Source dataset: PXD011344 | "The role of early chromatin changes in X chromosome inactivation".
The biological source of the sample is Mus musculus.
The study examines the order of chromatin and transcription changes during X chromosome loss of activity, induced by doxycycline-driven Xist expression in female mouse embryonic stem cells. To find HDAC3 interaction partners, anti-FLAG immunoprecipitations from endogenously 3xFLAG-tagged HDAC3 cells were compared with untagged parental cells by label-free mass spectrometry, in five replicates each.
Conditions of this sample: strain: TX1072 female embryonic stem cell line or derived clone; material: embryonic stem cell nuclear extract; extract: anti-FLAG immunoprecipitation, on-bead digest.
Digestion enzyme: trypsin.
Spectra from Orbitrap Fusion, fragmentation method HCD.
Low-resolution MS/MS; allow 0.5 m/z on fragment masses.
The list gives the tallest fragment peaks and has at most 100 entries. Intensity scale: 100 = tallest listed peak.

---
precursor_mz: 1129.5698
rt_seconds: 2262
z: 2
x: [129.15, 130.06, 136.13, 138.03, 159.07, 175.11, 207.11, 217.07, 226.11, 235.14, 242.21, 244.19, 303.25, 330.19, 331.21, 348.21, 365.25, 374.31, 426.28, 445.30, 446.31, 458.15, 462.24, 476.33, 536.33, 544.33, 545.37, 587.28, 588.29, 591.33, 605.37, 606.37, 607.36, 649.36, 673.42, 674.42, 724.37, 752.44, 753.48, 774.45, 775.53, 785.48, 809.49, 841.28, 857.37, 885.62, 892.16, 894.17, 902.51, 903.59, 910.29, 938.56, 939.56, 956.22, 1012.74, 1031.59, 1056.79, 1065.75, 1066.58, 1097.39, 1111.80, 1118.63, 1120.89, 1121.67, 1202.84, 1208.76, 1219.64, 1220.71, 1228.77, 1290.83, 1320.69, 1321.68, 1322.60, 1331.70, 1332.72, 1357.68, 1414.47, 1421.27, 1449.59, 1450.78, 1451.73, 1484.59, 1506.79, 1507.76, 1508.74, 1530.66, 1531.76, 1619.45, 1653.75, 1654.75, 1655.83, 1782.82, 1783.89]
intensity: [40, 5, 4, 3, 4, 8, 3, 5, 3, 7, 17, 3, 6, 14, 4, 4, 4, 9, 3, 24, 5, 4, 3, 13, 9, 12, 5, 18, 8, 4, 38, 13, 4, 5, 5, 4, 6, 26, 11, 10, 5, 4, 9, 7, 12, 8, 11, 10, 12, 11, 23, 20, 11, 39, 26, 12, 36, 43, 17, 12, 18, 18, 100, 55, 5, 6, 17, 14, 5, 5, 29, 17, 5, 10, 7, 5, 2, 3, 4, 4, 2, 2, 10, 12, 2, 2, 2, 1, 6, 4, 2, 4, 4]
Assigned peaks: 303.25 -> y2, 374.31 -> y3, 445.30 -> y4, 544.33 -> y5, 673.42 -> y6, 774.45 -> y7, 902.51 -> y8, 1031.59 -> y9, 1118.63 -> y10, 1219.64 -> y11, 1320.69 -> y12, 1506.79 -> y14, 1653.75 -> y15, 1782.82 -> y16, 892.16 -> y16 2+, 956.22 -> y17 2+, 1012.74 -> y18 2+, 235.14 -> b2, 348.21 -> b3, 476.33 -> b4, 605.37 -> b5, 752.44 -> b6, 809.49 -> b7, 938.56 -> b8, 1484.59 -> b13, 1056.79 -> b19 2+, 129.15 -> y1-H2O, 217.07 -> b2-H2O, 330.19 -> b3-H2O, 587.28 -> b5-H2O, 207.11 -> a2, 724.37 -> a6, 1120.89 -> precursor-H2O 2+, 446.31 -> y4 isotope, 545.37 -> y5 isotope, 606.37 -> b5 isotope, 753.48 -> b6 isotope, 775.53 -> y7 isotope, 939.56 -> b8 isotope, 1220.71 -> y11 isotope, 1321.68 -> y12 isotope, 1507.76 -> y14 isotope, 1654.75 -> y15 isotope, 1783.89 -> y16 isotope
Rank 1: FSLKEFGETTSEQTEVAARK (99%)
Modified residues: none; Calculated mass: 2257.1226 Da; Precursor mass error: +1.1 ppm; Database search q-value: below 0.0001; Neutral mass: 2257.125 Da; Residues whose order the peaks leave open: F1-S2